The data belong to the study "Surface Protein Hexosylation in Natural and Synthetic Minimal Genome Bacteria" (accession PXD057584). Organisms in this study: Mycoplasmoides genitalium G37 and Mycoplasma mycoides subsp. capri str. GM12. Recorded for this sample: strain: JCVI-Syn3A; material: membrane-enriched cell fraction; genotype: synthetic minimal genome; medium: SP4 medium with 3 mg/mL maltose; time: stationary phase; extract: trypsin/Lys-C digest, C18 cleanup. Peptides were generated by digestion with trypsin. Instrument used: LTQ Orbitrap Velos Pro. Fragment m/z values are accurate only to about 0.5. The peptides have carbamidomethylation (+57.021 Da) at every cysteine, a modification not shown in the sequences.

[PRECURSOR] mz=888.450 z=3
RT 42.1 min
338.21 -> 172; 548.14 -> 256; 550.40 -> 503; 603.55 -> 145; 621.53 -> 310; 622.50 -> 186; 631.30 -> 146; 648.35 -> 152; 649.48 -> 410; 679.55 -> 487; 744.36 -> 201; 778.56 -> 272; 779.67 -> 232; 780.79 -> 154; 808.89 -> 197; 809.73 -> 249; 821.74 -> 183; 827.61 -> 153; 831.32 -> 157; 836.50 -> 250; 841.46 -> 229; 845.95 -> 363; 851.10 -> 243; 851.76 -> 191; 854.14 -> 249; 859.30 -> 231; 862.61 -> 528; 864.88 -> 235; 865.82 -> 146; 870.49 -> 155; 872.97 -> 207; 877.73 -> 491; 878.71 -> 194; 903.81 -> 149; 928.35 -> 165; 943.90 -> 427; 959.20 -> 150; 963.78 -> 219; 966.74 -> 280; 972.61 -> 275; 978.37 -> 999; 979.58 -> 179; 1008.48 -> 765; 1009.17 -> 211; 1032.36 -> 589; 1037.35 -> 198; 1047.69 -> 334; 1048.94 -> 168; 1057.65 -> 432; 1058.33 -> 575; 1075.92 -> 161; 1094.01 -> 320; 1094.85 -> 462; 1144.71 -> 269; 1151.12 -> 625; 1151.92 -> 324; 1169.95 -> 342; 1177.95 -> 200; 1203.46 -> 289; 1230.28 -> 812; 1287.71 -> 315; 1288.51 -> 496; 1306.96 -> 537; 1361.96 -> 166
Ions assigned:
y2 +YR: 338.21
y4 +PD: 550.40
y5 +V: 649.48
y6 +E: 778.56
y9 +GIV: 1047.69
y12++ +PNV: 679.55
y13++ +E: 744.36
y15++ +TI: 851.10
b6: 648.35
b15++: 808.89
b18++ +GIV: 943.90
b20++ +EV: 1057.65
y8-H2O: 972.61
y7 or y16-H2O++: 877.73
b19++ or y18++: 1008.48
Best candidate: VEAANYPFATIEPNVGIVEVPDYR - high
Modifications: none | Formula: C122H183N29O38 | Calculated mass: 2662.3279 Da | Matched intensity: 27% | Bonds covered: 9 of 23 | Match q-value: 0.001 | Neutral mass: 2662.328 Da | Stretches of unproven order: V1-Y6, P7-A9, T10-I11, P13-V15, G16-V18, P21-D22, Y23-R24